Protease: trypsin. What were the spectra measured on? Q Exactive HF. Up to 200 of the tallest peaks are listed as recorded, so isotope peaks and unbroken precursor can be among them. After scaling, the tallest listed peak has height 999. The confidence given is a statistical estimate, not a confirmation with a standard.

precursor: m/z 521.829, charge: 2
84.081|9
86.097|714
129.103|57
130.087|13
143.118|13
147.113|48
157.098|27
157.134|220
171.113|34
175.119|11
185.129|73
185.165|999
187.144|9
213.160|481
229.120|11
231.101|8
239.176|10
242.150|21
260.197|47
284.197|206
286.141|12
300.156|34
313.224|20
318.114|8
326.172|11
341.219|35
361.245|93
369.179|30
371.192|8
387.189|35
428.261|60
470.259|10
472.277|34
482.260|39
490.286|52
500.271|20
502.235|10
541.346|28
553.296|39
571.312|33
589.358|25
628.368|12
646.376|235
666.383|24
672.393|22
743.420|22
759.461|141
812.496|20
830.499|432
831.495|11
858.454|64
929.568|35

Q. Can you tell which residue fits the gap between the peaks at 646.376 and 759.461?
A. The observed gap, 113.085, agrees with the residue mass of leucine or isoleucine (L/I), 113.084.

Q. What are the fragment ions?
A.
mz,ion
84.081,imm. K-NH3
86.097,imm. L/I
129.103,y1-H2O
130.087,y1-NH3
143.118,internal VA-CO
147.113,y1
157.098,internal GV
171.113,internal VA
185.165,a2
213.160,b2
229.120,internal VE
242.150,internal ALG
260.197,y2
284.197,b3
286.141,internal GVE
341.219,internal VALG
361.245,y3
387.189,internal GVET
472.277,y4-H2O
490.286,y4
589.358,y5
628.368,y6-H2O
646.376,y6
759.461,y7
830.499,y8
831.495,y8 isotope
929.568,y9

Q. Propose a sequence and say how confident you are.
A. LVALGVETIK (99%)
Probably mixed in: AIDAMIPVGR, 2+, precursor 521.79. Ions: y1 175.119, b2 185.129, b3 300.156, b4 371.192, y4 428.261, b5 502.235, y5 541.346, y7 743.420, y8 858.454